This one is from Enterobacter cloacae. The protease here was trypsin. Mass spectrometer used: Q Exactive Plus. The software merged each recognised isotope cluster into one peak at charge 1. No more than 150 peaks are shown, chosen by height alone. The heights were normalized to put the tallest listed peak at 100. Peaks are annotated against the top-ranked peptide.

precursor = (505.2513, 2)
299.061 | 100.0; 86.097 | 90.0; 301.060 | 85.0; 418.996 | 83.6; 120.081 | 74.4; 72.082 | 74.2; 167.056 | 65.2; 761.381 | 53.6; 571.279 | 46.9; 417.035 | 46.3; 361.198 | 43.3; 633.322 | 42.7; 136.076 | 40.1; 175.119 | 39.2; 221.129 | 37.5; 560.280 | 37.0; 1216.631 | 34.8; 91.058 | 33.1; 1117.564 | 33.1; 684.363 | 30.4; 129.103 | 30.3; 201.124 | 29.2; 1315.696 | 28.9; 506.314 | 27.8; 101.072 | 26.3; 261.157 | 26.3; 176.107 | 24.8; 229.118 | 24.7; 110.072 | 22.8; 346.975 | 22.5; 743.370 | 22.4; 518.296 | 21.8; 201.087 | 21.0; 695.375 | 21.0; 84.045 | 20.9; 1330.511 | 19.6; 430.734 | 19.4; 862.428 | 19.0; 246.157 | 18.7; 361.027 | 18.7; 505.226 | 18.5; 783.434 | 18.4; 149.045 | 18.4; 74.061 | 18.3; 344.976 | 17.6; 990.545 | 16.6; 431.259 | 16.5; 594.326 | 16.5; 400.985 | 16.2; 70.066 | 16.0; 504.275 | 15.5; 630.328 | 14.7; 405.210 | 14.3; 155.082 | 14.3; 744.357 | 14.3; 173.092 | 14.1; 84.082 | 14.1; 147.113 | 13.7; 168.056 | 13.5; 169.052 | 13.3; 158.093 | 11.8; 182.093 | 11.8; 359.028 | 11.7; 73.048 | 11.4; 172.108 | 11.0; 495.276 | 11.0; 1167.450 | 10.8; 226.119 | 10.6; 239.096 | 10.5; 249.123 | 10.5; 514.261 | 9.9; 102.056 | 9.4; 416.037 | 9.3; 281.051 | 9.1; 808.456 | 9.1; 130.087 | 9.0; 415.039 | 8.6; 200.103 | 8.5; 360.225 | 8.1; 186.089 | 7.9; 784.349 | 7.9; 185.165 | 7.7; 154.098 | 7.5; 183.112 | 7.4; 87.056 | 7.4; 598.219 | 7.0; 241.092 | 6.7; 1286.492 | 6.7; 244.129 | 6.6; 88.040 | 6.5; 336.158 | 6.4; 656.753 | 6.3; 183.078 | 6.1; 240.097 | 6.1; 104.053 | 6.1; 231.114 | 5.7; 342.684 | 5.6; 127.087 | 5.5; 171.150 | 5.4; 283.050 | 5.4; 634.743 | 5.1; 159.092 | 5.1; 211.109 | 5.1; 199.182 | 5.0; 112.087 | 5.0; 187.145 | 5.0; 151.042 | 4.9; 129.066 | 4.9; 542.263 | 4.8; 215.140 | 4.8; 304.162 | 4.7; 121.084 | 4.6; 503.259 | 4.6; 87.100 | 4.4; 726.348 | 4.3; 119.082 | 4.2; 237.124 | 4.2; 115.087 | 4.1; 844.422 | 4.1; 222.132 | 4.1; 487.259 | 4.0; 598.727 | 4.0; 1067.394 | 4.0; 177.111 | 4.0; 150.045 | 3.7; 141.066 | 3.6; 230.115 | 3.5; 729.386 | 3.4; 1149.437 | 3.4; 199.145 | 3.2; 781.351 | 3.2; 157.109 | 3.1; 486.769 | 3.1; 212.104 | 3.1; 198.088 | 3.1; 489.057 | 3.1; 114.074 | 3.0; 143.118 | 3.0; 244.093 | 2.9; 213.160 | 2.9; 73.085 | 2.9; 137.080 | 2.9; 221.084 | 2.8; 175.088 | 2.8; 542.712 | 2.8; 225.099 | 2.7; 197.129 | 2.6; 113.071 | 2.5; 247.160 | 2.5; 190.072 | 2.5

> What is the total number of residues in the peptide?
8 amino acid residues.

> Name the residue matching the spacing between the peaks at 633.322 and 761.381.
Between the peaks lies a gap of 128.059, matching glutamine (Q), for which the residue mass is 128.059.

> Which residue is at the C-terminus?
That is arginine (R).

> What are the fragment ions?
imm. T at 74.061, imm. E-H2O at 84.045, imm. L/I at 86.097, imm. L/I 13C at 87.100, imm. D at 88.040, imm. Q at 101.072, imm. E at 102.056, imm. R-NH3 at 112.087, imm. F at 120.081, imm. F 13C at 121.084, y(1)-H2O+ at 157.109, y(1)-NH3+ at 158.093, y(1)+ at 175.119, a(2)+ at 221.129, a(2)+ 13C at 222.132, b(2)-H2O+ at 231.114, b(2)+ at 249.123, y(2)+ at 304.162, y(3)+ at 405.210, y(4)+ at 518.296, y(5)+ at 633.322, y(6)-H2O+ at 743.370, y(6)-NH3+ at 744.357, y(6)+ at 761.381, y(7)-H2O+ at 844.422, y(7)+ at 862.428

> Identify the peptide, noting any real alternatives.
  FTQDLTER, firm, 99%

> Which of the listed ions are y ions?
y1, y2, y3, y4, y5, y6 and y7.

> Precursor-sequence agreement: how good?
We calculate m/z 505.2511, so the error is +0.4 ppm.

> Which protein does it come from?
Transcription-repair-coupling factor (mfd, A0A7H8UIK5), residues 1121 to 1128.

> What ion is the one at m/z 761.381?
For m/z 761.381, the assignment is y(6)+: the last 6 residues (QDLTER), charge 1+.